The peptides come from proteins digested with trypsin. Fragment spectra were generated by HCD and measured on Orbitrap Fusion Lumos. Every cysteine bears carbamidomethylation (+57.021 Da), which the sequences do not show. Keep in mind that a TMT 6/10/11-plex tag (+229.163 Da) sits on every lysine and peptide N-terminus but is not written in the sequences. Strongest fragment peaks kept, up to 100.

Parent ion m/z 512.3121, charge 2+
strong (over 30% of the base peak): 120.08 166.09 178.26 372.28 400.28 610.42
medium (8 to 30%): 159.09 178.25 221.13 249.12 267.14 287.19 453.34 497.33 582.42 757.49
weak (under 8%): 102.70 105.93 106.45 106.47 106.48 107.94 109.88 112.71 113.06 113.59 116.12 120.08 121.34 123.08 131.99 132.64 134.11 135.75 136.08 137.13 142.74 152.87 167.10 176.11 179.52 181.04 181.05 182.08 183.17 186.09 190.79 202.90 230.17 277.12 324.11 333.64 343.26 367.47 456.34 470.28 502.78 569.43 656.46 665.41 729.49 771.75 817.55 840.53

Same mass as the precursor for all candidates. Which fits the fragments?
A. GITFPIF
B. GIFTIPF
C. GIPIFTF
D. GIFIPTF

C
b and y ions matched: 3 for A, 3 for B, 7 for C and 5 for D.

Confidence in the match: secure
What each peak is: [(400.28, "b2"), (120.08, "Imm-F"), (610.42, "b4"), (372.28, "a2"), (166.09, "y1"), (582.42, "a4"), (287.19, "b1"), (497.33, "b3"), (267.14, "y2"), (757.49, "b5"), (249.12, "y2-H2O"), (230.17, "intact tag"), (729.49, "a5"), (840.53, "b6-H2O")]